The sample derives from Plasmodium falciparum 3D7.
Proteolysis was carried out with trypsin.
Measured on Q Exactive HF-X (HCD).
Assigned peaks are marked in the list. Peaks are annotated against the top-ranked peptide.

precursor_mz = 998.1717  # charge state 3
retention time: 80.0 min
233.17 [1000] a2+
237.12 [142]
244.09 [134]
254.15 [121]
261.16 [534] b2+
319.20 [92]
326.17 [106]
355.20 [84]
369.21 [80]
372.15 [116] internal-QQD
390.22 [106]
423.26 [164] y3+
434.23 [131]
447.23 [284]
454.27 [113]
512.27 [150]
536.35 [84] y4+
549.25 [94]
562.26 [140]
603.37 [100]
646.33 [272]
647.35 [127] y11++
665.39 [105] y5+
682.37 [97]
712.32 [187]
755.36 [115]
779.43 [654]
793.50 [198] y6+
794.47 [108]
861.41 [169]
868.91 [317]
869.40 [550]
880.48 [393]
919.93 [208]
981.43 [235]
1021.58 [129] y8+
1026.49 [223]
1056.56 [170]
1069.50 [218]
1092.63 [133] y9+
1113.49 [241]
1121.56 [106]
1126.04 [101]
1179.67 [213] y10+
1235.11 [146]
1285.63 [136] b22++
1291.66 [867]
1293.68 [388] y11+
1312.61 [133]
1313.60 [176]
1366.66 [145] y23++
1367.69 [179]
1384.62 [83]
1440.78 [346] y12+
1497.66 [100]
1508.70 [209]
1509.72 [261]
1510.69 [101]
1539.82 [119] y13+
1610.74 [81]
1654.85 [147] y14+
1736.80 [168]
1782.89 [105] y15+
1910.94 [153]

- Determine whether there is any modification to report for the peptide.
  No, nothing to report.

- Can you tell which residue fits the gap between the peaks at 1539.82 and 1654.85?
  Observed 115.03, residue mass 115.03, matched to aspartate (D).

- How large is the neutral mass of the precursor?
  That works out to 2991.493 Da: (m/z − 1.00728) × 3.

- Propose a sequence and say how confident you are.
  FIYTNNETVQQDVFNSADIKELYLK [0.99]

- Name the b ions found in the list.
  b2 and b22.

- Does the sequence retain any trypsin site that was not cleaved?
  Count: 1. Location: after K20.